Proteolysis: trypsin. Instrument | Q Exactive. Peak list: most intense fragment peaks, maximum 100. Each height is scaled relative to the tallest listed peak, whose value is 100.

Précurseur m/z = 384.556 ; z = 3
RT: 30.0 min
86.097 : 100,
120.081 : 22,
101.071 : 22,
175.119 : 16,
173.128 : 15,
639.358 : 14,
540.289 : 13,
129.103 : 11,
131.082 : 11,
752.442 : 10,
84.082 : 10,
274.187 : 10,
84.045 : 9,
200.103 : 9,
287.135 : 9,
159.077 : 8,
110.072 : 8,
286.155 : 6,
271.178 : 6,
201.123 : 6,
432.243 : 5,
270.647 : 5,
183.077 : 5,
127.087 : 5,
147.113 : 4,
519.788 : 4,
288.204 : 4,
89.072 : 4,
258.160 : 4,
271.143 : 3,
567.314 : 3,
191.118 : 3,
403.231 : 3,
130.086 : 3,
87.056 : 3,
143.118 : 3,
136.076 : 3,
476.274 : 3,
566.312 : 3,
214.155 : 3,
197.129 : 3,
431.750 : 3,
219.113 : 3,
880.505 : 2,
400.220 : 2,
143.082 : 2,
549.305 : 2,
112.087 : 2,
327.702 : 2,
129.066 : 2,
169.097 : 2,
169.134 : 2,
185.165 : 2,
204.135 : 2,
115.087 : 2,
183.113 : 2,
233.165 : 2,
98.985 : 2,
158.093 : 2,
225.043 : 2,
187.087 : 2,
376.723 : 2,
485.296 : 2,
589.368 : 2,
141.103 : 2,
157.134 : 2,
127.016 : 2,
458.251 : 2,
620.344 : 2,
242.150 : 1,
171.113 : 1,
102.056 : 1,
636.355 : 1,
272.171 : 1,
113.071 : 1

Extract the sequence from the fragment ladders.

Precursor (3+) at m/z 384.556: neutral mass 1150.646 Da.

The y ions, taken from the C-terminus, build up from water plus a proton (19.018):
y1 175.119: +156.101 = R
y2 274.187: +99.068 = V
y3 403.231: +129.044 = E
y4 540.289: +137.058 = H
y5 639.358: +99.069 = V
y6 752.442: +113.084 = L/I
y7 880.505: +128.063 = Q
Gap from the last y ion to MH+: 271.15 = a stretch that the mass alone does not identify

For the b series, read from the N-terminus and start from a proton (1.007):
b2 201.123: +200.116 = possibly L/I + S, or T + V
b4 400.220: +199.097 = possibly A + Q

The complement of y 880.505 lies 71.03 from b 201.123: A

Putting the steps together: <gap 200.116>AQLVHEVR. This is not a full sequence. Each L may be isoleucine.

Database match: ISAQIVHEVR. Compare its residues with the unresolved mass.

The gap of 200.116 is IS, calculated 200.116.
The peptide's calculated mass is 1150.646 Da.

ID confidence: high, 99%
Annotated peaks: y1+ = 175.119; y2+ = 274.187; y3+ = 403.231; y4+ = 540.289; y4++ = 270.647; y5+ = 639.358; y6+ = 752.442; y6++ = 376.723; y7+ = 880.505; y8++ = 476.274; y9++ = 519.788; b2+ = 201.123; b4+ = 400.220; y1-NH3+ = 158.093; y7-H2O++ = 431.750; y7-NH3++ = 432.243; b2-H2O+ = 183.113; a2+ = 173.128; int. SA-CO = 131.082; int. SA = 159.077; int. AQ = 200.103; int. QI-CO = 214.155; int. QI = 242.150; int. SAQ = 287.135; imm E-H2O = 84.045; imm L/I = 86.097; imm Q = 101.071; imm E = 102.056; imm H = 110.072; imm R-NH3 = 112.087